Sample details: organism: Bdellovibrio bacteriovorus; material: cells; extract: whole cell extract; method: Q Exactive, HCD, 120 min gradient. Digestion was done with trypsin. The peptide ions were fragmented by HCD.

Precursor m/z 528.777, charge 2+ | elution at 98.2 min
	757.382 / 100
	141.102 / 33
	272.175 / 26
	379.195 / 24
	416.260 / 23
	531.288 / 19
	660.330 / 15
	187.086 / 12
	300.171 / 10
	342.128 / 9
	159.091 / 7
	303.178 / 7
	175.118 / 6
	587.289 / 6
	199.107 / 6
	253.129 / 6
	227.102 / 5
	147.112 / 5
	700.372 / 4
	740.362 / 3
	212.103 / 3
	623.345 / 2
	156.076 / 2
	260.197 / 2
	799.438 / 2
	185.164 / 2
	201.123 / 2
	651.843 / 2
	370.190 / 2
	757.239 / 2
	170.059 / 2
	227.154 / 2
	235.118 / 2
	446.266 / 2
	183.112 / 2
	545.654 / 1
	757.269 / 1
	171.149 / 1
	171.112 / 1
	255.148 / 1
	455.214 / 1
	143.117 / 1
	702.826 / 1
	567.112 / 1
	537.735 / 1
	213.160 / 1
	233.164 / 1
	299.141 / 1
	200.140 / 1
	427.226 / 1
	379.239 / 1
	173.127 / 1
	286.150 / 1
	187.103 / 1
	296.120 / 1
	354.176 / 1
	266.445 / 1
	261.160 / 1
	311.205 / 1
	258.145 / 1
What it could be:
#1 LWPEDIGAR (0.99)
Modified residues: none
Monoisotopic mass: 1055.5400 Da
Cleavages seen: 6 of 8
From protein: Glutathione S-transferase (B9G79_03200, A0A1Z3N597)
Protein's organism: Bdellovibrio bacteriovorus
Neutral mass: 1055.539 Da
Order not fixed by the main ion series: L1-W2, G7-A8
Fragment assignments:
	757.382 / 100 "y7+"
	141.102 / 33 "none"
	272.175 / 26 "a2+"
	379.195 / 24 "y7++"
	416.260 / 23 "y4+"
	531.288 / 19 "y5+"
	660.330 / 15 "y6+"
	187.086 / 12 "none"
	300.171 / 10 "b2+"
	342.128 / 9 "int(PED)"
	159.091 / 7 "immonium W"
	303.178 / 7 "y3+"
	175.118 / 6 "y1+"
	587.289 / 6 "none"
	199.107 / 6 "int(PE-CO)"
	253.129 / 6 "none"
	227.102 / 5 "int(PE)"
	147.112 / 5 "none"
	700.372 / 4 "none"
	740.362 / 3 "y7-NH3+"
	212.103 / 3 "none"
	623.345 / 2 "none"
	156.076 / 2 "none"
	260.197 / 2 "none"
	799.438 / 2 "none"
	185.164 / 2 "none"
	201.123 / 2 "none"
	651.843 / 2 "none"
	370.190 / 2 "y7-H2O++"
	757.239 / 2 "none"
	170.059 / 2 "none"
	227.154 / 2 "none"
	235.118 / 2 "none"
	446.266 / 2 "none"
	183.112 / 2 "none"
	545.654 / 1 "none"
	757.269 / 1 "none"
	171.149 / 1 "none"
	171.112 / 1 "int(IG)"
	255.148 / 1 "none"
	455.214 / 1 "int(PEDI)"
	143.117 / 1 "int(IG-CO)"
	702.826 / 1 "none"
	567.112 / 1 "none"
	537.735 / 1 "none"
	213.160 / 1 "none"
	233.164 / 1 "none"
	299.141 / 1 "none"
	200.140 / 1 "none"
	427.226 / 1 "none"
	379.239 / 1 "none"
	173.127 / 1 "none"
	286.150 / 1 "y3-NH3+"
	187.103 / 1 "none"
	296.120 / 1 "none"
	354.176 / 1 "none"
	266.445 / 1 "none"
	261.160 / 1 "none"
	311.205 / 1 "none"
	258.145 / 1 "none"